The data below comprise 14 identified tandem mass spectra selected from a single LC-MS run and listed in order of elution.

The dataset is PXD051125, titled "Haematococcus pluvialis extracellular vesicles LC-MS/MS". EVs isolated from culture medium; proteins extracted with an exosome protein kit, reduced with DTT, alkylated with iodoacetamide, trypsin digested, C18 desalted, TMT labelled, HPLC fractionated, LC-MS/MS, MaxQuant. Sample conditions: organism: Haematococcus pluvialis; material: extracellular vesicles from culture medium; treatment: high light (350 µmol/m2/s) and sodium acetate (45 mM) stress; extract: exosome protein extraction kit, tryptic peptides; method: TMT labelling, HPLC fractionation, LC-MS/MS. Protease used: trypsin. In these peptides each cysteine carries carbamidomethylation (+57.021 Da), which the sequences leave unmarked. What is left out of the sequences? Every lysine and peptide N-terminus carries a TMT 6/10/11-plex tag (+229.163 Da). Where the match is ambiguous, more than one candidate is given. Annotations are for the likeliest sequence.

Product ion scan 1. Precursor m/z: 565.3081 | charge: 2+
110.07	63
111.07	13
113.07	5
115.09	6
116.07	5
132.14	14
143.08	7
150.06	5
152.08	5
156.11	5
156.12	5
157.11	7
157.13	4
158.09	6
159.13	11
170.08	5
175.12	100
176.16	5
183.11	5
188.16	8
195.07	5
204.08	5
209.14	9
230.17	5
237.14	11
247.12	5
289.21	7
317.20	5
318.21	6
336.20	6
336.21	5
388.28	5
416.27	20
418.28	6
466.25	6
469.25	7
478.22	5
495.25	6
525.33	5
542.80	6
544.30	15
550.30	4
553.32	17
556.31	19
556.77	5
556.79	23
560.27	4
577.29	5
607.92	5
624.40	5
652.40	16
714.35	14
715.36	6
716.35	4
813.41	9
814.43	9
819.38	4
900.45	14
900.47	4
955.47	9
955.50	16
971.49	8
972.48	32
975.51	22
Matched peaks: [(175.12, "y1 +R"), (478.22, "y4 +TSD"), (577.29, "y5 +V"), (714.35, "y6 +H"), (813.41, "y7 +V"), (317.20, "b1 +S"), (416.27, "b2 +V"), (553.32, "b3 +H"), (652.40, "b4 +V"), (955.50, "b7 +TSD"), (158.09, "y1-17"), (560.27, "y5-17"), (469.25, "b7-18^2"), (289.21, "a1"), (388.28, "a2"), (525.33, "a3"), (624.40, "a4"), (556.31, "parent-18^2"), (556.79, "parent-17^2"), (336.20, "internal VHV"), (110.07, "imm. H"), (230.17, "whole tag")]
Assignment: SVHVTSDR (near certain)
Elemental formula: C44[13C]4H81N14[15N]O16
Calculated mass: 1128.6090 Da
Mass error: -6.5 ppm
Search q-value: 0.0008

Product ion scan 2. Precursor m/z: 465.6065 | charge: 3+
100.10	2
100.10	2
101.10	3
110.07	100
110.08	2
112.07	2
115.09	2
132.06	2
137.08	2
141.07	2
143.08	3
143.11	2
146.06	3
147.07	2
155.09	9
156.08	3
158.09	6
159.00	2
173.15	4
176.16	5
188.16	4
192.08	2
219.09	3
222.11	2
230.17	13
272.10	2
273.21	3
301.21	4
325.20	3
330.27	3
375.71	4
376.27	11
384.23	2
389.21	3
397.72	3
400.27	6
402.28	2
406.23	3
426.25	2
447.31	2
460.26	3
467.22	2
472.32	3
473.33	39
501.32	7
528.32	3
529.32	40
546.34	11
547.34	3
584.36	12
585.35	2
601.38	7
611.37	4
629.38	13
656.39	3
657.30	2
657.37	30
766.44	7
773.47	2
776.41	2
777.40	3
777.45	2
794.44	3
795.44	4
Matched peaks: [(376.27, "y1 +K"), (473.33, "y2 +P"), (601.38, "y3 +Q"), (301.21, "b1 +A"), (400.27, "b2 +V"), (529.32, "b3 +E"), (657.37, "b4 +Q"), (794.44, "b5 +H"), (397.72, "b5^2"), (584.36, "y3-17"), (776.41, "b5-18"), (777.40, "b5-17"), (389.21, "b5-17^2"), (273.21, "a1"), (501.32, "a3"), (629.38, "a4"), (766.44, "a5"), (110.07, "imm. H"), (230.17, "whole tag")]
Assignment: AVEQHQPK (near certain)
Elemental formula: C56[13C]8H105N15[15N]2O17
Calculated mass: 1393.8083 Da
Mass error: -7.6 ppm
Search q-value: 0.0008

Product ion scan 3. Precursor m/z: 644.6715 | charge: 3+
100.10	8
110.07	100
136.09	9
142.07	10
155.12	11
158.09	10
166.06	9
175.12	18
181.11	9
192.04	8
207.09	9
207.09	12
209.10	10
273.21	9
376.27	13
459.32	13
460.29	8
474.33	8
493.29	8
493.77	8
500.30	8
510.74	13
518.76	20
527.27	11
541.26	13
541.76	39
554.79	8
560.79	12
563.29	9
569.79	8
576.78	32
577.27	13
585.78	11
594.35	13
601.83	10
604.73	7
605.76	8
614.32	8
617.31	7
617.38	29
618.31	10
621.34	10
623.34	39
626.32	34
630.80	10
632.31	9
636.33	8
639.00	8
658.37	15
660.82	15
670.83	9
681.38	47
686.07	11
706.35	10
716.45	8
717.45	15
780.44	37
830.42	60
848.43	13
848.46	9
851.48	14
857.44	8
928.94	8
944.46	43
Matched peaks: [(376.27, "y1 +K"), (594.35, "y3 +AM[Oxidation]"), (681.38, "y4 +S"), (780.44, "y5 +V"), (851.48, "y6 +A"), (500.30, "b3 +AQA"), (658.37, "b5 +GT"), (830.42, "b7 +GD"), (944.46, "b8 +N"), (541.26, "b9^2 +H"), (576.78, "b10^2 +A"), (626.32, "b11^2 +V"), (617.38, "y4-64"), (716.45, "y5-64"), (617.31, "b11-18^2"), (660.82, "b12-18^2"), (273.21, "a1"), (623.34, "parent-64^3"), (639.00, "parent-17^3"), (181.11, "internal HA-28"), (209.10, "internal HA"), (110.07, "imm. H")]
Assignment: AQAGTGDNHAVSAM[Oxidation]K (near certain)
Elemental formula: C74[13C]8H136N22[15N]2O27S
Calculated mass: 1930.9937 Da
Mass error: -0.5 ppm
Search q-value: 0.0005

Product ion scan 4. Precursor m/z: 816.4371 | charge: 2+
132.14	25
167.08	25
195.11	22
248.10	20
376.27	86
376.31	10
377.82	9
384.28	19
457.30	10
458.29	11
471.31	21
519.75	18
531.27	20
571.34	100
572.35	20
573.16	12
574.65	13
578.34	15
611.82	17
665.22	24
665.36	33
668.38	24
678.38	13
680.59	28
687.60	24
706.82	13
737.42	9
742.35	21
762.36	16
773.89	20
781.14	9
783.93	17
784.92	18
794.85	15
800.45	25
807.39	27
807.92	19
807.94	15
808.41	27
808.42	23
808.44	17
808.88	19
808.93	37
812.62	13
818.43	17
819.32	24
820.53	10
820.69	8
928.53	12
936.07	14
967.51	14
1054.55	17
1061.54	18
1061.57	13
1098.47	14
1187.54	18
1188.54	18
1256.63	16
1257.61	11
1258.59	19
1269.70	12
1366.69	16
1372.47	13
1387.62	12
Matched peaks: [(376.27, "y1 +K"), (578.34, "y3 +SD"), (665.36, "y4 +S"), (1061.54, "y8"), (531.27, "y8^2"), (457.30, "b3 +GVA"), (571.34, "b4 +N"), (967.51, "b8"), (1054.55, "b9 +S"), (1256.63, "b11 +SD"), (807.92, "parent-17^2"), (808.42, "parent-17^2 isotope"), (808.93, "parent-17^2 2nd isotope")]
Assignment: GVANPNNASSDK (very likely)
Elemental formula: C62[13C]8H116N18[15N]2O24
Calculated mass: 1630.8680 Da
Mass error: -5.1 ppm
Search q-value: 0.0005

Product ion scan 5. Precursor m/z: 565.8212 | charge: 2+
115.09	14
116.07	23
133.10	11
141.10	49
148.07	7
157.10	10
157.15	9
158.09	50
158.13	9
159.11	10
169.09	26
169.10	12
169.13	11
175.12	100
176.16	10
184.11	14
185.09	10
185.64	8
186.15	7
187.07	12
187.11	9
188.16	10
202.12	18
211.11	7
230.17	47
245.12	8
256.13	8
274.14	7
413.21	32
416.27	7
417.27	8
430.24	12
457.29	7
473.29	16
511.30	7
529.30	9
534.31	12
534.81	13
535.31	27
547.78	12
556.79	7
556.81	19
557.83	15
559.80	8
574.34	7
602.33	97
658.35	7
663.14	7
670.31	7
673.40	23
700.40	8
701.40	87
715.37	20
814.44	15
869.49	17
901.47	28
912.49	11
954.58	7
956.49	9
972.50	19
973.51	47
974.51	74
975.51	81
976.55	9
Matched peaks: [(175.12, "y1 +R"), (430.24, "y4 +PAS"), (529.30, "y5 +V"), (658.35, "y6 +E"), (715.37, "y7 +G"), (814.44, "y8 +V"), (416.27, "b2 +SV"), (473.29, "b3 +G"), (602.33, "b4 +E"), (701.40, "b5 +V"), (869.49, "b7 +PA"), (158.09, "y1-17"), (245.12, "y2-17"), (413.21, "y4-17"), (511.30, "y5-18"), (574.34, "a4"), (673.40, "a5"), (556.81, "parent-18^2"), (230.17, "whole tag")]
Assignment: SVGEVPASR (near certain)
Elemental formula: C45[13C]4H84N13[15N]O16
Calculated mass: 1129.6294 Da
Mass error: -1.4 ppm
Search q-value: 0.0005

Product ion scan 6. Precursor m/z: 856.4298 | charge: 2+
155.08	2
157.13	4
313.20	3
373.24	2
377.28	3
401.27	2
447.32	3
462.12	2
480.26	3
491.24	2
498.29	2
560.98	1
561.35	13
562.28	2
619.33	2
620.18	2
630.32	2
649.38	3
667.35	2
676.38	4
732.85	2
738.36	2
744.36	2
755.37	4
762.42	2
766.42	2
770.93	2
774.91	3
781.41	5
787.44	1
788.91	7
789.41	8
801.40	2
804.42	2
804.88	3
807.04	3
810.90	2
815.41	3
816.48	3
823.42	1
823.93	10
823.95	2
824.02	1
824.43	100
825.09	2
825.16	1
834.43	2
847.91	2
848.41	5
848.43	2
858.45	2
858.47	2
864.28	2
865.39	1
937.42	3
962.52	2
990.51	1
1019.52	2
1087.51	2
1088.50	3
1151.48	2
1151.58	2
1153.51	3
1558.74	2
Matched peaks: [(447.32, "y2 +AK"), (561.35, "y3 +N"), (676.38, "y4 +D"), (962.52, "y7 +NAT"), (1019.52, "y8 +G"), (491.24, "b2 +M[Oxidation]N"), (562.28, "b3 +A"), (1151.48, "b9"), (498.29, "b3-64"), (824.43, "parent-64^2"), (847.91, "parent-17^2")]
Assignment: M[Oxidation]NAMGNATDNAK (very likely)
Elemental formula: C63[13C]8H120N18[15N]2O24S2
Calculated mass: 1710.8435 Da
Mass error: +0.9 ppm
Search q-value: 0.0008

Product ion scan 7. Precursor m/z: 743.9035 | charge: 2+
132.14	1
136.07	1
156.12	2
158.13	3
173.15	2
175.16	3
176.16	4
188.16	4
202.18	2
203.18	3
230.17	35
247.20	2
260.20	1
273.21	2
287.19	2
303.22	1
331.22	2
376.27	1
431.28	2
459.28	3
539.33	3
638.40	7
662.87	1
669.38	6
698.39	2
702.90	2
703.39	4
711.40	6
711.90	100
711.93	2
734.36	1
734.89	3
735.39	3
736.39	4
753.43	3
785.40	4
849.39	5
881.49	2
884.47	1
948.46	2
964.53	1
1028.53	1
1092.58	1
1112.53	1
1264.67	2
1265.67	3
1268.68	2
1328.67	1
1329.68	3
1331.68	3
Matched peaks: [(376.27, "y1 +K"), (539.33, "y2 +Y"), (638.40, "y3 +V"), (753.43, "y4 +D"), (881.49, "y5 +Q"), (1028.53, "y6 +M[Oxidation]"), (331.22, "b1 +T"), (459.28, "b2 +Q"), (734.36, "b4 +M[Oxidation]Q"), (849.39, "b5 +D"), (948.46, "b6 +V"), (964.53, "y6-64"), (1092.58, "y7-64"), (785.40, "b5-64"), (884.47, "b6-64"), (303.22, "a1"), (431.28, "a2"), (711.90, "parent-64^2"), (734.89, "parent-18^2"), (735.39, "parent-17^2"), (136.07, "imm. Y"), (230.17, "whole tag")]
Assignment: TQM[Oxidation]QDVYK (near certain)
Elemental formula: C59[13C]8H109N13[15N]2O20S
Calculated mass: 1485.7903 Da
Mass error: +1.4 ppm
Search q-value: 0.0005

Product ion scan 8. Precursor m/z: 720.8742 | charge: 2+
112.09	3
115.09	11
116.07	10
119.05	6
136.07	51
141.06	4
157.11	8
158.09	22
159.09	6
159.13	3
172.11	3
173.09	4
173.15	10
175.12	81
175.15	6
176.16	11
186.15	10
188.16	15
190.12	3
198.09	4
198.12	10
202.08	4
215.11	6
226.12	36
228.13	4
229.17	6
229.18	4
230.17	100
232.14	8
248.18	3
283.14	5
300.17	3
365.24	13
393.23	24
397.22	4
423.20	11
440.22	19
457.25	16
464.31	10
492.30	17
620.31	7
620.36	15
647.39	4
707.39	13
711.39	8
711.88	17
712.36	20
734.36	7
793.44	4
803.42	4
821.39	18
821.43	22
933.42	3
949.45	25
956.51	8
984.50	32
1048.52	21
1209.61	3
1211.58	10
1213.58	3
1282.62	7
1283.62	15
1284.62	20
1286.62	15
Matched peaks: [(175.12, "y1 +R"), (232.14, "y2 +G"), (457.25, "y4 +PQ"), (620.31, "y5 +Y"), (734.36, "y6 +N"), (821.39, "y7 +S"), (949.45, "y8 +Q"), (1048.52, "y9 +V"), (393.23, "b1 +Y"), (492.30, "b2 +V"), (620.36, "b3 +Q"), (707.39, "b4 +S"), (821.43, "b5 +N"), (984.50, "b6 +Y"), (1209.61, "b8 +PQ"), (157.11, "y1-18"), (158.09, "y1-17"), (215.11, "y2-17"), (440.22, "y4-17"), (803.42, "b5-18"), (365.24, "a1"), (464.31, "a2"), (793.44, "a5"), (956.51, "a6"), (711.88, "parent-18^2"), (712.36, "parent-17^2"), (198.12, "internal PQ-28"), (202.08, "internal SN"), (226.12, "internal PQ"), (228.13, "internal VQ"), (283.14, "internal PQG"), (112.09, "imm. R-17"), (136.07, "imm. Y"), (230.17, "whole tag")]
Assignment: YVQSNYPQGR (near certain)
Elemental formula: C61[13C]4H98N17[15N]O19
Calculated mass: 1439.7360 Da
Mass error: -1.5 ppm
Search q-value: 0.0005

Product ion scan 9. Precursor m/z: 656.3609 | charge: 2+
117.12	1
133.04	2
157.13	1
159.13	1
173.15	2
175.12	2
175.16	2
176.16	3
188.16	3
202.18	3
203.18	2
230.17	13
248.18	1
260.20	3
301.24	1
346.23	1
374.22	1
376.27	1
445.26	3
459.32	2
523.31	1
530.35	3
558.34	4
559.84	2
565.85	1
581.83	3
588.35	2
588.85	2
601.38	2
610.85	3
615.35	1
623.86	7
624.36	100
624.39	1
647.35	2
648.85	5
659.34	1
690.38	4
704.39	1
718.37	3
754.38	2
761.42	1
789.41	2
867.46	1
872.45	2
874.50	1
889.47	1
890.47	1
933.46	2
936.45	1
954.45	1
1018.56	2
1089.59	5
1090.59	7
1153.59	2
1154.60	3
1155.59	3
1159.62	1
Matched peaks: [(376.27, "y1 +K"), (523.31, "y2 +M[Oxidation]"), (754.38, "y4 +CA"), (867.46, "y5 +L"), (374.22, "b2 +GS"), (445.26, "b3 +A"), (558.34, "b4 +L"), (718.37, "b5 +C"), (789.41, "b6 +A"), (936.45, "b7 +M[Oxidation]"), (874.50, "y6-64"), (872.45, "b7-64"), (346.23, "a2"), (530.35, "a4"), (690.38, "a5"), (761.42, "a6"), (624.36, "parent-64^2"), (647.35, "parent-18^2"), (133.04, "imm. C(cam)"), (230.17, "whole tag")]
Assignment: GSALCAM[Oxidation]K (very likely)
Elemental formula: C49[13C]8H100N12[15N]2O16S2
Calculated mass: 1310.7092 Da
Mass error: -1.5 ppm
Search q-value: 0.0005

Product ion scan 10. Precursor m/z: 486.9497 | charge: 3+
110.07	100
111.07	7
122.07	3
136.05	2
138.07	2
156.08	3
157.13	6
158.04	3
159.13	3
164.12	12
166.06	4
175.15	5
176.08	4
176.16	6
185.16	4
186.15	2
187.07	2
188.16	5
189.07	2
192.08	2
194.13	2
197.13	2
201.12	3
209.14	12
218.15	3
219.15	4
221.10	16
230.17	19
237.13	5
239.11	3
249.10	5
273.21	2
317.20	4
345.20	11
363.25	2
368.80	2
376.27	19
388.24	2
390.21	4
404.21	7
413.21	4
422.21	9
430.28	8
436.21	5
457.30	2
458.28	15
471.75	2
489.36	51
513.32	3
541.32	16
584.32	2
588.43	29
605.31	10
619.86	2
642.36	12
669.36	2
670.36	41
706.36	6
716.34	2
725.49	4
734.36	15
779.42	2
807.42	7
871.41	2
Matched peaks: [(376.27, "y1 +K"), (489.36, "y2 +I"), (588.43, "y3 +V"), (725.49, "y4 +H"), (363.25, "y4^2"), (345.20, "b1 +D"), (458.28, "b2 +L"), (605.31, "b3 +M[Oxidation]"), (734.36, "b4 +E"), (871.41, "b5 +H"), (436.21, "b5^2"), (541.32, "b3-64"), (670.36, "b4-64"), (716.34, "b4-18"), (807.42, "b5-64"), (317.20, "a1"), (430.28, "a2"), (706.36, "a4"), (209.14, "internal HV-28"), (237.13, "internal HV"), (110.07, "imm. H"), (230.17, "whole tag"), (111.07, "imm. H isotope")]
Assignment: DLM[Oxidation]EHVIK (near certain)
Elemental formula: C59[13C]8H113N13[15N]2O18S
Calculated mass: 1457.8318 Da
Mass error: -3.1 ppm
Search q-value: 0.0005

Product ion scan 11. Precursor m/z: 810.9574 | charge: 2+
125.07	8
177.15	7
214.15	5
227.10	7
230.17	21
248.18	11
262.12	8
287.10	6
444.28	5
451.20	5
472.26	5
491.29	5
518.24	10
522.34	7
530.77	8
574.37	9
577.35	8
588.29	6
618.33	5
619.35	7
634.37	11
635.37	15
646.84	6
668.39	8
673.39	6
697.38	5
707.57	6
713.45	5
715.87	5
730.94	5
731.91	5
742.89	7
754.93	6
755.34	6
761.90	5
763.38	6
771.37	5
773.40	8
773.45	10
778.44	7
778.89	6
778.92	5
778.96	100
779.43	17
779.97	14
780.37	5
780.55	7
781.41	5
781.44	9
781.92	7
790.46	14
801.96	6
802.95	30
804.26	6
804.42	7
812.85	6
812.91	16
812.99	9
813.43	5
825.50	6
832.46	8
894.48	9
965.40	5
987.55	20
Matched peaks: [(577.35, "y4"), (634.37, "y5 +G"), (790.46, "y7 +GV"), (472.26, "b3 +GNA"), (987.55, "b8"), (813.43, "b6-18"), (444.28, "a3"), (778.96, "parent-64^2"), (801.96, "parent-18^2"), (230.17, "whole tag")]
Assignment: GNAM[Oxidation]LVGVGGSGK (very likely)
Elemental formula: C63[13C]8H123N17[15N]2O21S
Calculated mass: 1619.9071 Da
Mass error: -4.2 ppm
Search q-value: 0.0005

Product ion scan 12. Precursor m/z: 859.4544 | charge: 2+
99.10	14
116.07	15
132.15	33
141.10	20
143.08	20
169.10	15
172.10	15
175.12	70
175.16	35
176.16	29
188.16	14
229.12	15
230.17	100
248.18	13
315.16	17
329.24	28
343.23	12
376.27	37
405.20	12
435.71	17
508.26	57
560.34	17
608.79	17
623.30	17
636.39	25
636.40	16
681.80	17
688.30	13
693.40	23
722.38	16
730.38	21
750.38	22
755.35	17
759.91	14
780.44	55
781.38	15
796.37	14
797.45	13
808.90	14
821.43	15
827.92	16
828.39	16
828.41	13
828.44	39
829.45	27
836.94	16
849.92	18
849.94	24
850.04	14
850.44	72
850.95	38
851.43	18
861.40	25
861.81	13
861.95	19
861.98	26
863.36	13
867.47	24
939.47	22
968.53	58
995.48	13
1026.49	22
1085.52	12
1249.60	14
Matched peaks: [(376.27, "y1 +K"), (636.39, "y3 +PY"), (693.40, "y4 +G"), (780.44, "y5 +S"), (867.47, "y6 +S"), (968.53, "y7 +T"), (508.26, "b2 +YD"), (750.38, "b4 +LE"), (851.43, "b5 +T"), (722.38, "a4"), (850.44, "parent-18^2"), (230.17, "whole tag")]
Assignment: YDLETSSGPYK (near certain)
Elemental formula: C72[13C]8H122N14[15N]2O25
Calculated mass: 1716.8976 Da
Mass error: -2.0 ppm
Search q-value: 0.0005

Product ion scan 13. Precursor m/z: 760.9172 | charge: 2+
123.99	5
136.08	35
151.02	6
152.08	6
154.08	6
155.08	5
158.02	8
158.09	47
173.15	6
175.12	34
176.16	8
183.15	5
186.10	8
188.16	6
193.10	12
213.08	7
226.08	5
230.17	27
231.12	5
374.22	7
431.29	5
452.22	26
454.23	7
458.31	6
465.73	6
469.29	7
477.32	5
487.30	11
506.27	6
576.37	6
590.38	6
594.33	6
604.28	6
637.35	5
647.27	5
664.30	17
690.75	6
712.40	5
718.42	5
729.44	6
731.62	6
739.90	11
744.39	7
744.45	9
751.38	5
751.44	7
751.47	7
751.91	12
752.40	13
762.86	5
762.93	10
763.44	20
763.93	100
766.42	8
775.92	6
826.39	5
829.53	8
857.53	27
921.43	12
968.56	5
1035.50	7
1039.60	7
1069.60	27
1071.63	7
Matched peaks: [(175.12, "y1 +R"), (452.22, "y4 +GYG"), (664.30, "y6 +PD"), (921.43, "y9 +SGL"), (374.22, "b2 +SG"), (487.30, "b3 +I"), (744.45, "b6 +LSG"), (857.53, "b7 +L"), (1069.60, "b9 +PD"), (158.09, "y1-17"), (647.27, "y6-17"), (469.29, "b3-18"), (829.53, "a7"), (751.91, "parent-18^2"), (752.40, "parent-17^2"), (136.08, "imm. Y"), (230.17, "whole tag")]
Assignment: SGILSGLPDGYGR (near certain)
Elemental formula: C64[13C]4H110N17[15N]O21
Calculated mass: 1519.8197 Da
Mass error: +0.1 ppm
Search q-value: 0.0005

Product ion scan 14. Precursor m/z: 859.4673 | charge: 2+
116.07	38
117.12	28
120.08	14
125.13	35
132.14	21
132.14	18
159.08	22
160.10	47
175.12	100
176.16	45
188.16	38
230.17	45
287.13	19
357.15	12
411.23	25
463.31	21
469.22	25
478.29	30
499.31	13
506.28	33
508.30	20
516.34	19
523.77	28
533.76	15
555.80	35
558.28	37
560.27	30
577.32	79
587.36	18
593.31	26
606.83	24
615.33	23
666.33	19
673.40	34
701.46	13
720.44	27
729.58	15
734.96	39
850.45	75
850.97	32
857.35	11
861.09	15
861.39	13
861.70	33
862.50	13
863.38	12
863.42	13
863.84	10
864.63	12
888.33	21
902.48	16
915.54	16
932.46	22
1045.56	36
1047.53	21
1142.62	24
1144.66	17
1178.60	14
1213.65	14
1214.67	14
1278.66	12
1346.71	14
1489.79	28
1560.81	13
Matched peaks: [(175.12, "y1 +R"), (673.40, "y6"), (915.54, "y8 +EI"), (606.83, "y11^2 +APE"), (506.28, "b2 +EF"), (577.32, "b3 +A"), (932.46, "b6 +PEE"), (1045.56, "b7 +I"), (478.29, "a2"), (850.45, "parent-18^2"), (850.97, "parent-17^2"), (287.13, "internal SAQ"), (120.08, "imm. F"), (230.17, "whole tag")]
Assignment: EFAPEEISAQVLR (near certain)
Elemental formula: C74[13C]4H125N18[15N]O24
Calculated mass: 1716.9249 Da
Mass error: -2.8 ppm
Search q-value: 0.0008